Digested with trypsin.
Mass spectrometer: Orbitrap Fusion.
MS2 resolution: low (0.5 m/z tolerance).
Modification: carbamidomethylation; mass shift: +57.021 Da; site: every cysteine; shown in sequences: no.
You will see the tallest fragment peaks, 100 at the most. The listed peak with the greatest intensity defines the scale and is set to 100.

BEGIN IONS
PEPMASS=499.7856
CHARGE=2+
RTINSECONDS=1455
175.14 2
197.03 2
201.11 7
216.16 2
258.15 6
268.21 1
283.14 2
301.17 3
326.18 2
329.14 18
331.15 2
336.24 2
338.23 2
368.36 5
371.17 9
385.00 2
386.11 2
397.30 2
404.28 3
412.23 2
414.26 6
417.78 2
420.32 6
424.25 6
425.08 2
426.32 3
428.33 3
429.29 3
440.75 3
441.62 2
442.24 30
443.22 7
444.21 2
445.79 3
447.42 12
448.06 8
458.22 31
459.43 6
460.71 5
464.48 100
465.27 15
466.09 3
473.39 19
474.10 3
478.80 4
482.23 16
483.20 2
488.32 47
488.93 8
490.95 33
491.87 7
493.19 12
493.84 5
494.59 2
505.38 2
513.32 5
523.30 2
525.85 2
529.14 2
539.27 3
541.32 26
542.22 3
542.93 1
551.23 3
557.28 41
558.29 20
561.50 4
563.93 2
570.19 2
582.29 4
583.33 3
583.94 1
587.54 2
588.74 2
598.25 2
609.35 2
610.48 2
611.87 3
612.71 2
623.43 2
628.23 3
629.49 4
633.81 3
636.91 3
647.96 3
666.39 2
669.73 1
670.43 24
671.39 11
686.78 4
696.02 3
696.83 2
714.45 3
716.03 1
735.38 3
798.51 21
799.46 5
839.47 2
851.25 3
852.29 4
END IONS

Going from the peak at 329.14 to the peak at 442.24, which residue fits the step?
The match is leucine or isoleucine (L/I): gap 113.10, residue mass 113.08.

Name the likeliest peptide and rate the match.
1. AEGAIVSPVR | 0.99

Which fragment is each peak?
| m/z | ion |
|---|---|
| 201.11 | b2 |
| 258.15 | b3 |
| 301.17 | a4 |
| 329.14 | b4 |
| 371.17 | y3 |
| 414.26 | a5 |
| 424.25 | b5-18 |
| 425.08 | b5-18 M+1 |
| 442.24 | b5 |
| 443.22 | b5 M+1 |
| 458.22 | y4 |
| 464.48 | y9^2+ |
| 490.95 | prec-18^2+ |
| 513.32 | a6 |
| 523.30 | b6-18 |
| 541.32 | b6 |
| 542.22 | b6 M+1 |
| 557.28 | y5 |
| 558.29 | y5 M+1 |
| 628.23 | b7 |
| 670.43 | y6 |
| 671.39 | y6 M+1 |
| 798.51 | y8 |
| 799.46 | y8 M+1 |

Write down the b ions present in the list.
b2, b3, b4, b5, b6 and b7.